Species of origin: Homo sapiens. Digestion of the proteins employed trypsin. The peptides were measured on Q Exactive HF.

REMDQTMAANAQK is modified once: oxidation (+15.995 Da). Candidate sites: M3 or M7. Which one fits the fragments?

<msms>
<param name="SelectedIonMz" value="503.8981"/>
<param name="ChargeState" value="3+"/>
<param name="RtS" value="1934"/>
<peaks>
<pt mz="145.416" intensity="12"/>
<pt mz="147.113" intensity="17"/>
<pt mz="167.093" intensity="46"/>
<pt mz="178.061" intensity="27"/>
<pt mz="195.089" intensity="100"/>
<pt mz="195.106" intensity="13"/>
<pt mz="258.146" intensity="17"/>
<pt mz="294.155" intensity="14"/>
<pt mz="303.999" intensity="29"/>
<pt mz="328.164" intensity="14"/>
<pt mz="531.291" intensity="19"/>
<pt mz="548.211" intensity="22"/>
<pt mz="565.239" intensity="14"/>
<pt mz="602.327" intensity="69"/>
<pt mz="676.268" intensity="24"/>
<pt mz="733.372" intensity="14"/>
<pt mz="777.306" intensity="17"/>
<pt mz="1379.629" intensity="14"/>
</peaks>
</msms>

The observation of b4 at 548.211, b5 at 676.268 and b6 at 777.306 is consistent with M3 and inconsistent with M7. The peptide is REM[+15.9949]DQTMAANAQK; the site is M3.

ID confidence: confident, 99%
Peak labels: y1 (147.113); y5 (531.291); y6 (602.327); y7 (733.372); b4 (548.211); b5 (676.268); b6 (777.306); y2-17 (258.146); int AANA (328.164)